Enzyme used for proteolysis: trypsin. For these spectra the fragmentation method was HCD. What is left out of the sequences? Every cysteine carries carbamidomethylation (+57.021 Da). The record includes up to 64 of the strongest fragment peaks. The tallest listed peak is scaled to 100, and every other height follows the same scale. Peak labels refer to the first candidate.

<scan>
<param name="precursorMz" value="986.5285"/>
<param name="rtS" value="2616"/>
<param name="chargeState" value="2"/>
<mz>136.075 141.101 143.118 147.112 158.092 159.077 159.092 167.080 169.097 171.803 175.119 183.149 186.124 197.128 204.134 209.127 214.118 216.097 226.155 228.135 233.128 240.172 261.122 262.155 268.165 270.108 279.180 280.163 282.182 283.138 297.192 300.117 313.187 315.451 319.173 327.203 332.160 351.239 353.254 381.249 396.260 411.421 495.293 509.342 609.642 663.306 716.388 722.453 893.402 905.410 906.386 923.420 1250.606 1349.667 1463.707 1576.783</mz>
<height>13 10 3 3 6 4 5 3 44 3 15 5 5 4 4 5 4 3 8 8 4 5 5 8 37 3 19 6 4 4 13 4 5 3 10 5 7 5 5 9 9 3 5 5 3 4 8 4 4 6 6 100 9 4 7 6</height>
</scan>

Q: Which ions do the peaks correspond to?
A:
175.119 y1
319.173 y3
663.306 y7
923.420 y9
1250.606 y12
1349.667 y13
1463.707 y14
1576.783 y15
226.155 b2
297.192 b3
396.260 b4
509.342 b5
722.453 b7
158.092 y1-NH3
905.410 y9-H2O
906.386 y9-NH3
209.127 b2-NH3
279.180 b3-H2O
280.163 b3-NH3
141.101 internal-PA-CO
169.097 internal-PA
186.124 internal-NV-CO
214.118 internal-NV
216.097 internal-AGS
228.135 internal-IN
233.128 internal-PY-CO
261.122 internal-PY
268.165 internal-PAV
313.187 internal-NVV
327.203 internal-VIN
332.160 internal-PYA
381.249 internal-PAVI
495.293 internal-PAVIN
136.075 Y immonium

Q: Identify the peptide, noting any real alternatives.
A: KPAVINVVIDPYAGSESGR, fairly high, 95%

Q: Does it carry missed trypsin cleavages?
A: No missed sites.

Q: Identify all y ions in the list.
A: y1, y3, y7, y9, y12, y13, y14 and y15.